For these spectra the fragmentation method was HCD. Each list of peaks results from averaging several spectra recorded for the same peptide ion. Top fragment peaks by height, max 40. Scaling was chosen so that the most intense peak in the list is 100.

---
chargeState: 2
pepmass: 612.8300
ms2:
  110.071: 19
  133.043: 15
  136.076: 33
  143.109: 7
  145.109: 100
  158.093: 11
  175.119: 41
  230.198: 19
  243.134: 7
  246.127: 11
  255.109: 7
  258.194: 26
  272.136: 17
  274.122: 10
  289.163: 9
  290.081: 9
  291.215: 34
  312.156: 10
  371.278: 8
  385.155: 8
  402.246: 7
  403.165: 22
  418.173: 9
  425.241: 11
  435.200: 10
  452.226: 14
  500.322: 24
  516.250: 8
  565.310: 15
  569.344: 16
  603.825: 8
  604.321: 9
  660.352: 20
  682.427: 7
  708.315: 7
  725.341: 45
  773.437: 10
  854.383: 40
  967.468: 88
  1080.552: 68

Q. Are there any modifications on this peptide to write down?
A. Yes; an iTRAQ 4-plex tag on the N-terminus and carbamidomethylation on C4.

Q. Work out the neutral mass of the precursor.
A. 1223.645 Da, where the mass equals 2 times (m/z − 1.00728).

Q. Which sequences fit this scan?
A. (+144.10)-ILEC(+57.02)LYNR
P(correct): 99%

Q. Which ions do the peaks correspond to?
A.
- 175.12: y1
- 289.16: y2
- 452.23: y3
- 565.31: y4
- 725.34: y5
- 854.38: y6
- 967.47: y7
- 258.19: b1
- 371.28: b2
- 500.32: b3
- 660.35: b4
- 773.44: b5
- 158.09: y1-NH3
- 272.14: y2-NH3
- 435.20: y3-NH3
- 708.32: y5-NH3
- 230.20: a1
- 603.83: parent-H2O++
- 604.32: parent-NH3++
- 243.13: internal-LE
- 246.13: internal-C(+57.02)L-CO
- 274.12: internal-C(+57.02)L
- 290.08: internal-EC(+57.02)
- 385.16: internal-LEC(+57.02)-H2O
- 403.17: internal-LEC(+57.02)
- 516.25: internal-LEC(+57.02)L
- 133.04: imm(C(cam))
- 136.08: imm(Y)
- 145.11: intact tag

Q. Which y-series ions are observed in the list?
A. y1, y2, y3, y4, y5, y6 and y7.